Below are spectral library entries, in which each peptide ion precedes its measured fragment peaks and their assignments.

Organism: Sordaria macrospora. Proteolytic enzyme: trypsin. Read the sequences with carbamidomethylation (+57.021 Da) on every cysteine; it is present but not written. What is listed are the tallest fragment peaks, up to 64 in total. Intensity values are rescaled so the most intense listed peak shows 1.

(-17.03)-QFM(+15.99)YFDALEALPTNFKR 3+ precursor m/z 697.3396
1188.676=0.02 (y10+);
1076.605=0.11;
1075.587=0.12 (y9+);
951.420=0.02 (b8-CH4SO+);
947.556=0.09;
946.536=0.12 (y8+);
875.505=0.16 (y7+);
843.445=0.02;
838.342=0.04 (b7-CH4SO+);
831.305=0.01 (b6+);
768.304=0.02;
764.418=0.02;
762.423=1.00 (y6+);
745.405=0.04 (y6-NH3+);
665.370=0.02 (y5+);
653.278=0.01;
569.204=0.05 (b4+);
564.321=0.02 (y4+);
541.210=0.01 (a4+);
500.234=0.04;
497.209=0.01;
464.663=0.01;
426.164=0.02 (internal YFD);
406.142=0.54 (b3+);
385.834=0.01;
382.217=0.01;
369.297=0.01;
342.145=0.06 (b3-CH4SO+);
334.139=0.06 (internal FDA);
314.171=0.02 (internal ALE);
300.154=0.02 (internal DAL);
283.143=0.01;
263.102=0.04 (internal FD);
259.108=0.01 (b2+);
243.133=0.01 (internal LE);
241.097=0.02 (b2-H2O+);
231.111=0.02 (a2+);
201.123=0.01;
185.127=0.01 (internal AL);
175.119=0.05 (y1+)
Probability correct: 0.99

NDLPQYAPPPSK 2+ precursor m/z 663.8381
1097.576=0.04;
984.514=0.69 (y9+);
966.508=0.01 (y9-H2O+);
949.468=0.02;
887.456=0.06 (y8+);
870.429=0.04 (y8-NH3+);
759.399=0.17 (y7+);
689.287=0.01;
596.340=0.15 (y6+);
557.270=0.05 (internal PQYAP);
549.296=0.02 (y10++);
525.302=1.00 (y5+);
507.293=0.07 (y5-H2O+);
492.760=0.27 (y9++);
484.245=0.07 (y9-NH3++);
483.755=0.01 (y9-H2O++);
460.217=0.07 (internal PQYA);
435.227=0.03 (y8-H2O++);
428.249=0.27 (y4+);
410.240=0.03 (y4-H2O+);
397.209=0.05;
389.181=0.09 (internal PQY);
343.160=0.34 (b3+);
331.196=0.12 (y3+);
326.134=0.06 (b3-NH3+);
325.150=0.05 (b3-H2O+);
308.122=0.03;
300.153=0.01;
284.123=0.05;
230.077=0.48 (b2+);
226.118=0.18 (internal PQ);
213.049=0.02 (b2-NH3+);
212.066=0.01 (b2-H2O+);
202.082=0.09 (a2+);
198.123=0.03 (internal PQ-CO);
195.113=0.03 (internal PP);
185.055=0.03;
184.071=0.03;
147.113=0.03 (y1+);
129.102=0.02 (y1-H2O+);
115.086=0.03
Probability correct: 0.99